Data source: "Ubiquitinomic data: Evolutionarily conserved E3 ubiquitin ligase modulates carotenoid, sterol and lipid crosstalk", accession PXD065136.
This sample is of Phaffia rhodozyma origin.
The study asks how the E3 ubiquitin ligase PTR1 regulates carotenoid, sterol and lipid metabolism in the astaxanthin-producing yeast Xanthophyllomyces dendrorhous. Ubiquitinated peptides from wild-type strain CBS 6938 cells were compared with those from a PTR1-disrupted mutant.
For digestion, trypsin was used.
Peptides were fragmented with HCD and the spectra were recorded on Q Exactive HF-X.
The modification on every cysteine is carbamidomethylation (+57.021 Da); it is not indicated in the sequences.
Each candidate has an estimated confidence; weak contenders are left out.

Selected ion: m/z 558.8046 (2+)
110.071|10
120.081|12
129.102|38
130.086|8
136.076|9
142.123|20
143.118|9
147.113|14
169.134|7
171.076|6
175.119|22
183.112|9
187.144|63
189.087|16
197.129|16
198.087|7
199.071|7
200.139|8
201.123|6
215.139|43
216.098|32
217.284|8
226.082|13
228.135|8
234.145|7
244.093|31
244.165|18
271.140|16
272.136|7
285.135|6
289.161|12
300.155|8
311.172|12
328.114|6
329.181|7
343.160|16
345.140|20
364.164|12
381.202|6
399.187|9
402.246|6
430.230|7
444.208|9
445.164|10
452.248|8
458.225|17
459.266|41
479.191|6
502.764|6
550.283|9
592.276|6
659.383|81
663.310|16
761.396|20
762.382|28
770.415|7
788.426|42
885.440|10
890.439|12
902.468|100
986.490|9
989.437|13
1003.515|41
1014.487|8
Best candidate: ITNEVTGINR 99%
Modifications: none
Formula: C46H81N15O17
Explained intensity: 64%
Identified fragments: {"y1": 175.119, "y2": 289.161, "y3": 402.246, "y4": 459.266, "y6": 659.383, "y7": 788.426, "y8": 902.468, "y9": 1003.515, "b2": 215.139, "b3": 329.181, "b4": 458.225, "y2-17": 272.136, "y7-18": 770.415, "y8-17": 885.440, "y9-17": 986.490, "b2-18": 197.129, "b3-18": 311.172, "a2": 187.144, "a4": 430.230, "int VT-18": 183.112, "int TN-18": 198.087, "int IN-28": 200.139, "int VT": 201.123, "int TN": 216.098, "int NE-18": 226.082, "int IN": 228.135, "int NE": 244.093, "int NEV": 343.160, "int TNE": 345.140, "int TNEV": 444.208}